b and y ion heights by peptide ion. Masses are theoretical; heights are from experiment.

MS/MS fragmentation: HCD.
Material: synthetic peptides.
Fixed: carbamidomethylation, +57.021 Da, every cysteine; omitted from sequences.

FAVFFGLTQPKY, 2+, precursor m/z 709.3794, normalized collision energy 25
(182.081,2) [y1]
(219.113,100) [b2]
(310.176,6) [y2]
(318.181,64) [b3]
(375.213,1) [y6^2+]
(407.229,58) [y3]
(465.250,20) [b4]
(477.258,5) [y8^2+]
(535.287,8) [y4]
(550.792,5) [y9^2+]
(600.327,5) [y10^2+]
(612.318,7) [b5]
(636.335,19) [y5]
(669.340,4) [b6]
(749.419,11) [y6]
(782.424,5) [b7]
(806.441,75) [y7]
(883.471,3) [b8]
(953.509,81) [y8]
(1011.530,4) [b9]
(1100.578,89) [y9]
(1108.583,1) [b10]
(1199.646,31) [y10]
(1270.683,6) [y11]

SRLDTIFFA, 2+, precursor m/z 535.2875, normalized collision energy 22
(237.123,48) [y2]
(244.140,1) [b2]
(343.695,2) [b6^2+]
(357.224,1) [b3]
(384.192,9) [y3]
(417.229,17) [b7^2+]
(472.251,1) [b4]
(490.764,15) [b8^2+]
(497.276,1) [y4]
(573.299,2) [b5]
(686.383,34) [b6]
(833.452,100) [b7]
(980.520,4) [b8]

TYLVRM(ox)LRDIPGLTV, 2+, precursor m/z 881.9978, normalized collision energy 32
(118.086,8) [y1]
(219.134,30) [y2]
(265.118,46) [b2]
(378.202,22) [b3]
(486.292,90) [y5]
(525.300,12) [b8^2+]
(582.813,96) [b9^2+]
(599.376,100) [y6]
(633.372,17) [b5]
(639.355,17) [b10^2+]
(693.400,16) [y12^2+]
(983.588,19) [y9]
(1164.619,25) [b9]

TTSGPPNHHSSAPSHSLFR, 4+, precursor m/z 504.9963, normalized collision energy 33
(203.103,49) [b2]
(322.187,8) [y2]
(330.185,41) [y5^2+]
(373.701,8) [y6^2+]
(396.685,2) [b8^2+]
(409.207,6) [y11^3+]
(422.227,80) [y7^2+]
(435.271,17) [y3]
(444.209,2) [b5]
(454.894,4) [y12^3+]
(457.746,11) [y8^2+]
(492.908,7) [y13^3+]
(501.262,3) [y9^2+]
(522.303,87) [y4]
(525.259,32) [y14^3+]
(544.778,19) [y10^2+]
(557.610,100) [y15^3+]
(576.617,35) [y16^3+]
(605.628,49) [y17^3+]
(613.307,27) [y11^2+]
(639.310,3) [y18^3+]
(659.362,30) [y5]
(681.837,17) [y12^2+]
(738.858,9) [y13^2+]
(746.394,34) [y6]
(787.385,65) [y14^2+]
(835.911,22) [y15^2+]
(843.447,85) [y7]
(864.422,8) [y16^2+]
(907.938,3) [y17^2+]
(914.484,14) [y8]
(1001.516,17) [y9]
(1088.548,23) [y10]
(1225.607,9) [y11]

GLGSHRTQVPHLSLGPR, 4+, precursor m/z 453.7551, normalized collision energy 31
(171.113,10) [b2]
(175.119,6) [y1]
(228.134,3) [b3]
(329.193,8) [y3]
(438.756,13) [y8^2+]
(442.277,10) [y4]
(454.265,23) [y12^3+]
(499.951,6) [y13^3+]
(517.281,6) [b10^2+]
(528.962,9) [y14^3+]
(529.309,36) [y5]
(547.969,100) [y15^3+]
(585.810,11) [b11^2+]
(642.393,15) [y6]
(779.452,5) [y7]
(876.505,9) [y8]
(936.501,3) [b9]

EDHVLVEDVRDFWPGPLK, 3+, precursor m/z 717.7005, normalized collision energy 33
(147.113,18) [y1]
(260.197,4) [y2]
(357.250,18) [y3]
(382.136,51) [b3]
(414.271,9) [y4]
(481.204,25) [b4]
(511.324,37) [y5]
(594.288,12) [b5]
(607.838,100) [y10^2+]
(654.315,3) [b11^2+]
(665.351,5) [y11^2+]
(693.357,12) [b6]
(697.403,4) [y6]
(727.849,5) [b12^2+]
(729.872,6) [y12^2+]
(779.407,18) [y13^2+]
(820.889,4) [b13^2+]
(822.399,2) [b7]
(835.949,49) [y14^2+]
(844.472,4) [y7]
(885.483,25) [y15^2+]
(897.926,6) [b15^2+]
(937.426,8) [b8]
(954.012,2) [y16^2+]
(959.499,3) [y8]
(1214.668,1) [y10]
(1329.695,2) [y11]
(1454.691,1) [b12]

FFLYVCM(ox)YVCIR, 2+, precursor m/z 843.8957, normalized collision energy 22
(175.119,13) [y1]
(295.144,75) [b2]
(408.228,55) [b3]
(448.234,44) [y3]
(640.285,27) [y9^2+]
(670.360,16) [b5]
(696.827,57) [y10^2+]
(1017.431,100) [y7]
(1116.500,60) [y8]
(1279.563,80) [y9]